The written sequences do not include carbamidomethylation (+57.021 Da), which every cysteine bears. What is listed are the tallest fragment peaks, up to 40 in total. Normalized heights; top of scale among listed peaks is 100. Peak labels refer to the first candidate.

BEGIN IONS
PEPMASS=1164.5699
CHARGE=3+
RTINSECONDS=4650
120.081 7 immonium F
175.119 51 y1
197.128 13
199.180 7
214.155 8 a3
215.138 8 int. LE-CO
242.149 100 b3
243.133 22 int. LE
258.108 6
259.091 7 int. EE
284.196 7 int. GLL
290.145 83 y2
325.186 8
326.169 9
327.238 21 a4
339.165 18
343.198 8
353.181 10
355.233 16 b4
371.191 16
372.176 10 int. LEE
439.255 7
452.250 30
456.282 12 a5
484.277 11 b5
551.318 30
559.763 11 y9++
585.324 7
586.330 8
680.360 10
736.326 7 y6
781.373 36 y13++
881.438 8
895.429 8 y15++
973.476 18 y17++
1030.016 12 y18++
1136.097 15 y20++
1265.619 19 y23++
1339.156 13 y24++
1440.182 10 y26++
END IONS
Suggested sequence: AGLLEESDFGSDLVIGVIDTGVWPERPSFDDR (confidence 90%)
Theoretical neutral mass: 3490.6892 Da | Mass error: -0.4 ppm | Explained intensity: 72% | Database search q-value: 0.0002 | Precursor neutral mass: 3490.688 Da

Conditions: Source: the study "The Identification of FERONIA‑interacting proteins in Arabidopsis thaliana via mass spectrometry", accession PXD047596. Biological source: Arabidopsis thaliana. The study aims to identify proteins that interact with the receptor-like kinase FERONIA in Arabidopsis thaliana. Proteins were immunoprecipitated from FER-GFP transgenic plants and compared with a GFP control pull-down by mass spectrometry. The proteins underwent trypsin digestion. Data were collected with HCD fragmentation on Q Exactive HF-X.